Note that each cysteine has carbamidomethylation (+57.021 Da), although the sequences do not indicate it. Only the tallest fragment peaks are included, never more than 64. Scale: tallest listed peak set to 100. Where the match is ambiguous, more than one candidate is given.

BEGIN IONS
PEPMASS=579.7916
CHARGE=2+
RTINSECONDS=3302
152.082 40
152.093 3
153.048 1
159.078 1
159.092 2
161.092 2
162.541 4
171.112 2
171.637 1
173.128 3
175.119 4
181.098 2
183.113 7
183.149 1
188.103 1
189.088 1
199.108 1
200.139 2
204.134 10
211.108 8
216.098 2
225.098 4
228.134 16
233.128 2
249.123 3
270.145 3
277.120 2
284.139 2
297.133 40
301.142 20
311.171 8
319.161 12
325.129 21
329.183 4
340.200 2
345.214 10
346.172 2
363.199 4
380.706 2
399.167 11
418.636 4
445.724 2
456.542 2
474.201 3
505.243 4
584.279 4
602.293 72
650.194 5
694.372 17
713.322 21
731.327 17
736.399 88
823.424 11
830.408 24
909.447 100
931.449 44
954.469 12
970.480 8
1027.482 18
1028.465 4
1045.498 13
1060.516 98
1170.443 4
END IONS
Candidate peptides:
1. INTVEPWDGK: 99%
Monoisotopic mass: 1157.5717 Da
Cleavages seen: 8 of 9
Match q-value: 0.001
Measured neutral mass: 1157.569 Da
Order not fixed by the main ion series: G9-K10
Peaks accounted for: imm W = 159.092, a2 = 200.139, y2 = 204.134, b2-NH3 = 211.108, b2 = 228.134, b3-H2O = 311.171, y3 = 319.161, b3 = 329.183, internal-PWD = 399.167, y4 = 505.243, y5-H2O = 584.279, y5 = 602.293, y6-H2O = 713.322, y6 = 731.327, y7 = 830.408, y8 = 931.449, y9-H2O = 1027.482, y9-NH3 = 1028.465, y9 = 1045.498

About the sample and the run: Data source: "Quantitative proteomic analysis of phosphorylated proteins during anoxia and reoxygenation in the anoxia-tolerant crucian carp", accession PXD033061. Derived from Carassius carassius. Recorded for this sample: material: brain; extract: phosphopeptides (TiO2 enrichment). Protease used: trypsin. Instrument | Q Exactive.